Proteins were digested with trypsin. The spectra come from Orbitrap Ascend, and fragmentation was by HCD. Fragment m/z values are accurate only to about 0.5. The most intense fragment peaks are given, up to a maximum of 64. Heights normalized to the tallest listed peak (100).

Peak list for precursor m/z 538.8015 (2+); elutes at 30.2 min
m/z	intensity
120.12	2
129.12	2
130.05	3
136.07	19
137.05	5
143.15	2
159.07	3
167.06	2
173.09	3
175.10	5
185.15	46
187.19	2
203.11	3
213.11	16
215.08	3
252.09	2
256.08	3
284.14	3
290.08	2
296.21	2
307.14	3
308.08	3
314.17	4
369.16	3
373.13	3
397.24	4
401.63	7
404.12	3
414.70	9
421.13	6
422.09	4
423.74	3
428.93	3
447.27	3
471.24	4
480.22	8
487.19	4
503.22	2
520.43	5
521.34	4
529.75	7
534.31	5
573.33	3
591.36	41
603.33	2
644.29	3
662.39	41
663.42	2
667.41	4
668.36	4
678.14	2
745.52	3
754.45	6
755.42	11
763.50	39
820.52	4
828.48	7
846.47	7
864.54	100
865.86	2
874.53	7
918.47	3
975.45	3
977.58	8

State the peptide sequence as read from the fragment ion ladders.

For the precursor at m/z 538.8015 in charge state 2+, the neutral mass is 1075.588 Da.

y-ion series, C-terminus onward, starting at 19.018 (water plus a proton):
y2 284.14: +265.12 = a gap consistent with H + K/Q
y3 447.27: +163.13 = Y
y4 534.31: +87.04 = S
y5 591.36: +57.05 = G
y6 662.39: +71.03 = A
y7 763.50: +101.11 = T
y8 864.54: +101.04 = T
y9 977.58: +113.04 = L/I
Difference between MH+ and the last y ion: 99.02 = V

We read the b series from the N-terminus, starting from a proton (1.007):
b2 213.11: +212.10 = a gap consistent with D + P, or L/I + V
b3 314.17: +101.06 = T

These steps get as far as VLTTAGSY<gap 265.12>, leaving the gaps open. Mass does not tell L from I, so L stands for either.

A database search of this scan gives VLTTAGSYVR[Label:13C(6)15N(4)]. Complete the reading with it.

- VR[Label:13C(6)15N(4)]: calculated 265.178, observed 265.12
Its calculated mass is 1075.590 Da, and the precursor gives 1075.588.

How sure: 99%
Matched peaks: 136.07 (immonium Y) | 185.15 (y1 or a2) | 213.11 (b2) | 284.14 (y2) | 314.17 (b3) | 397.24 (b4-H2O) | 447.27 (y3) | 480.22 (y9-H2O++) | 534.31 (y4) | 573.33 (y5-H2O) | 591.36 (y5) | 644.29 (y6-H2O) | 662.39 (y6) | 663.42 (y6 13C) | 745.52 (y7-H2O) | 763.50 (y7) | 846.47 (y8-H2O) | 864.54 (y8) | 874.53 (b9-H2O) | 977.58 (y9)